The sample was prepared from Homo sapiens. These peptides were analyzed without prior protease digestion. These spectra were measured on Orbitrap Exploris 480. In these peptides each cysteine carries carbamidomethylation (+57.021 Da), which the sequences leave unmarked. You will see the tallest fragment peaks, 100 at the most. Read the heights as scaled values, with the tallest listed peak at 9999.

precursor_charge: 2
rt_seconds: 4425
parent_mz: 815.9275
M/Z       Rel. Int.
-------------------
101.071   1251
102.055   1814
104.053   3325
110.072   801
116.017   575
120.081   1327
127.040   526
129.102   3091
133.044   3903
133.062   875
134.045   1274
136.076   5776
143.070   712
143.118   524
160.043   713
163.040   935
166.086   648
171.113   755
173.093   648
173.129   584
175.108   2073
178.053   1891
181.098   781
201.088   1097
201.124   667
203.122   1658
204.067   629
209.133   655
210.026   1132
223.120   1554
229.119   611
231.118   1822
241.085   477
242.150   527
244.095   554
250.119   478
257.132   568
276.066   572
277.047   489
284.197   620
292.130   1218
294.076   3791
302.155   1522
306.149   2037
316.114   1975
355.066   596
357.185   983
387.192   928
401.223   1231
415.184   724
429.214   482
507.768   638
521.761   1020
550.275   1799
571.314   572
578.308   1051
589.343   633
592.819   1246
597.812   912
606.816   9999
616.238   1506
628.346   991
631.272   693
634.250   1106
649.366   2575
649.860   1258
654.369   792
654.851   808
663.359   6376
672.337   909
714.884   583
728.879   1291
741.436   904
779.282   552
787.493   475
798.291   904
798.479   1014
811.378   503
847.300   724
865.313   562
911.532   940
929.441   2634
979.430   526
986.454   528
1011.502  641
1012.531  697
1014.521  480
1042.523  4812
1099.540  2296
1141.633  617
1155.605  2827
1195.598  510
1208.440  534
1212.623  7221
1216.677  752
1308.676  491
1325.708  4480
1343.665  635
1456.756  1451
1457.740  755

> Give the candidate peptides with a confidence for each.
AEDVGSNKGAIIGLMVG, 99%

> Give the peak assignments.
606.816 is b(13)^2, 1212.623 is b(13), 663.359 is b(14)^2, 1042.523 is b(11), 1325.708 is b(14), 104.053 is immonium M, 1155.605 is b(12), 929.441 is b(10), 649.366 is y(14)-H2O^2, 175.108 is y(2), 306.149 is y(3), 316.114 is b(3), 231.118 is MV internal, 102.055 is immonium E, 203.122 is MV-CO internal, 302.155 is GLM internal, 1456.756 is b(15), 728.879 is b(15)^2, 649.860 is y(14)-NH3^2, 401.223 is y(4)-H2O, 201.088 is b(2), 578.308 is b(12)^2, 521.761 is b(11)^2, 597.812 is b(13)-H2O^2, 654.851 is b(14)-NH3^2, 171.113 is IG internal, 1216.677 is y(13), 415.184 is b(4), 173.093 is a(2), 589.343 is y(6), 284.197 is IIG internal, 1141.633 is y(12)-H2O, 242.150 is GAI internal, 143.118 is IG-CO internal, 1195.598 is b(13)-NH3, 1308.676 is b(14)-NH3, 1014.521 is a(11)

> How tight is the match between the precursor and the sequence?
Calc. m/z 815.9271, error +0.5 ppm.